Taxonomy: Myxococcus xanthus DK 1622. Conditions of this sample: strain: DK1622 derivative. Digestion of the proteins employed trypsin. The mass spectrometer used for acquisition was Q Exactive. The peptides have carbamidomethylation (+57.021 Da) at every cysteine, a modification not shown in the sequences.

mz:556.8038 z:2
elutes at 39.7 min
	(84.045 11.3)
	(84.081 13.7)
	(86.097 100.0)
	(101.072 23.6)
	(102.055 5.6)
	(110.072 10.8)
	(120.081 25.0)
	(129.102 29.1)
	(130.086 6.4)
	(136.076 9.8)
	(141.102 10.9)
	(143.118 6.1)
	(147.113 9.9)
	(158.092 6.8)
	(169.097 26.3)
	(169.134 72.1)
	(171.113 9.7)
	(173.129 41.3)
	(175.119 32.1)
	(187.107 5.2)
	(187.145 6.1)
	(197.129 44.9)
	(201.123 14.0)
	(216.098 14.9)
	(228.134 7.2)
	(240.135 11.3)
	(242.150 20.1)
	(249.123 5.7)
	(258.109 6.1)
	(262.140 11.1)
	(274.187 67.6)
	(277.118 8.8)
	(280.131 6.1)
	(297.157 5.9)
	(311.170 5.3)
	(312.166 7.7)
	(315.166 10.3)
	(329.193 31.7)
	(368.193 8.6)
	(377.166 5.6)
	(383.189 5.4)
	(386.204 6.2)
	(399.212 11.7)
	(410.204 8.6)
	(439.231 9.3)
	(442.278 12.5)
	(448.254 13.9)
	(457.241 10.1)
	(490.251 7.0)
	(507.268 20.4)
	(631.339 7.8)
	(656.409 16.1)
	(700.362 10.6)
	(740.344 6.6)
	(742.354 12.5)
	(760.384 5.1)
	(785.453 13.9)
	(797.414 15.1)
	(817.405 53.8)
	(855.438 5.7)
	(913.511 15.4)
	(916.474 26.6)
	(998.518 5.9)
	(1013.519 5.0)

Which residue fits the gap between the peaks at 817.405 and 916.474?
The distance between the peaks is 99.069, which fits the residue mass of valine (V), 99.068.

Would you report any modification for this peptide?
No, nothing to report.

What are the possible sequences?
VPVGEELDVR
Certainty: very strong

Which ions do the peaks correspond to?
84.05 -> E-H2O immonium, 86.10 -> L/I immonium, 102.06 -> E immonium, 158.09 -> y1-NH3, 169.13 -> a2, 175.12 -> y1, 197.13 -> b2, 274.19 -> y2, 507.27 -> y9²⁺, 631.34 -> y5, 760.38 -> y6, 817.41 -> y7, 916.47 -> y8, 1013.52 -> y9
Likely interfering peptide: TVQETLLPGR [z=2] - 201.12 -> b2, 329.19 -> y3, 442.28 -> y4, 656.41 -> y6, 785.45 -> y7, 913.51 -> y8